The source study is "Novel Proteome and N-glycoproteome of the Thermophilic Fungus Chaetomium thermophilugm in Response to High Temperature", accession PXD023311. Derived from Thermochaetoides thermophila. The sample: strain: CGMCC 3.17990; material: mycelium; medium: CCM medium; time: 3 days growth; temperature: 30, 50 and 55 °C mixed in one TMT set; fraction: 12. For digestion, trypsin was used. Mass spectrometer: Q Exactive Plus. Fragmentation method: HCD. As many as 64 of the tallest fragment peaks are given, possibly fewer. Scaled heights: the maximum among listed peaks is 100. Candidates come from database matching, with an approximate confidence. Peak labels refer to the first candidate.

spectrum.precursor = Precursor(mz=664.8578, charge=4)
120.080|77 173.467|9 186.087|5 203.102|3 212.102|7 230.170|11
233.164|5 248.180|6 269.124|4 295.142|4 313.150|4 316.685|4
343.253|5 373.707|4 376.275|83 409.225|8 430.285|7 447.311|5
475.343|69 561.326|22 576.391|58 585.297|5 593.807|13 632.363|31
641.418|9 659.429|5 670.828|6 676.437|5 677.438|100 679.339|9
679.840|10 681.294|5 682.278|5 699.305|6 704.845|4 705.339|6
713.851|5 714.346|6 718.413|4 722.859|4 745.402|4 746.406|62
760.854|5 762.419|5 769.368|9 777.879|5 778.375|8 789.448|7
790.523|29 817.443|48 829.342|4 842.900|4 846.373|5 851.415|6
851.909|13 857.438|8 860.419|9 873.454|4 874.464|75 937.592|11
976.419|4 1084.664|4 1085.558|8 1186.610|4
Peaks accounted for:
m/z 376.28: y(1) +K[TMT6plex]
m/z 475.34: y(2) +V
m/z 576.39: y(3) +T
m/z 677.44: y(4) +T
m/z 790.52: y(5) +I
m/z 937.59: y(6) +F
m/z 1084.66: y(7) +F
m/z 343.25: b(1) +[TMT6plex]-L
m/z 430.29: b(2) +S
m/z 561.33: b(3) +M
m/z 632.36: b(4) +A
m/z 746.41: b(5) +N
m/z 817.44: b(6) +A
m/z 874.46: b(7) +G
m/z 1085.56: b(9) +PN
m/z 1186.61: b(10) +T
m/z 659.43: y(4)-H2O
m/z 857.44: b(7)-NH3
m/z 718.41: a(5)
m/z 789.45: a(6)
m/z 186.09: int. AN
m/z 203.10: int. TT
m/z 212.10: int. PN
m/z 269.12: int. GPN
m/z 295.14: int. FF
m/z 313.15: int. PNT
m/z 120.08: imm. F
m/z 230.17: whole tag
ID: [TMT6plex]-LSMANAGPNTNGSQFFITTVK[TMT6plex] (near certain)
Elemental formula: C112[13C]8H192N28[15N]2O35S
Calculated monoisotopic mass: 2655.4096 Da
Precursor mass error: -2.8 ppm
Explained intensity: 77%
Backbone bonds with an ion: 16 of 20
Source protein: Peptidyl-prolyl cis-trans isomerase (CTHT_0055370, G0SBZ8)
Organism: Chaetomium thermophilum